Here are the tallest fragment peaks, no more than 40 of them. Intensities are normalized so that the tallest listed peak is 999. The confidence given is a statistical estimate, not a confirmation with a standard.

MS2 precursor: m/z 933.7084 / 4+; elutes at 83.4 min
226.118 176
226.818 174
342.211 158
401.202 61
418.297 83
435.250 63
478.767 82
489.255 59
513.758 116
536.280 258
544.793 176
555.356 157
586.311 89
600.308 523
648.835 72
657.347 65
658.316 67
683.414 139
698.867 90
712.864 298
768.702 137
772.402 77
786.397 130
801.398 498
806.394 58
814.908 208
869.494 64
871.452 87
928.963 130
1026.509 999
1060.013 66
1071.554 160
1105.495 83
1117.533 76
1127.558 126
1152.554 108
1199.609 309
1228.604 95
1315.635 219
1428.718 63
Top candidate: (+304.21)-LHQWSDQPQFGLDFDNALSTTPQPNTWQR
How sure: 0.99
Mods: a TMTpro tag on the N-terminus
Chemical formula: C161[13C]7H244N44[15N]2O51
Theoretical neutral mass: 3730.8089 Da
Share of listed intensity explained: 85%
Backbone bonds with an ion: 21 of 28
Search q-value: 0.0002
Precursor neutral mass: 3730.804 Da
Residues the ladder does not order: F14-D15, N16-A17, P22-Q23, P24-T26, W27-R29
Matched peaks: y3 at 489.26; y6 at 801.40; y6 2+ at 401.20; y8 at 1026.51; y8 2+ at 513.76; y9 at 1127.56; y10 at 1228.60; y11 at 1315.64; y11 2+ at 658.32; y12 at 1428.72; b1 at 418.30; b2 at 555.36; b3 at 683.41; b3 2+ at 342.21; b4 at 869.49; b4 2+ at 435.25; b5 2+ at 478.77; b6 at 1071.55; b6 2+ at 536.28; b7 at 1199.61; b7 2+ at 600.31; b8 2+ at 648.84; b9 2+ at 712.86; b10 2+ at 786.40; b11 2+ at 814.91; b12 2+ at 871.45; b13 2+ at 928.96; b15 2+ at 1060.01; b17 2+ at 1152.55; b11-NH3 2+ at 806.39; int. QP at 226.12

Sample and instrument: The protease here was trypsin. Instrument used: Orbitrap Fusion Lumos.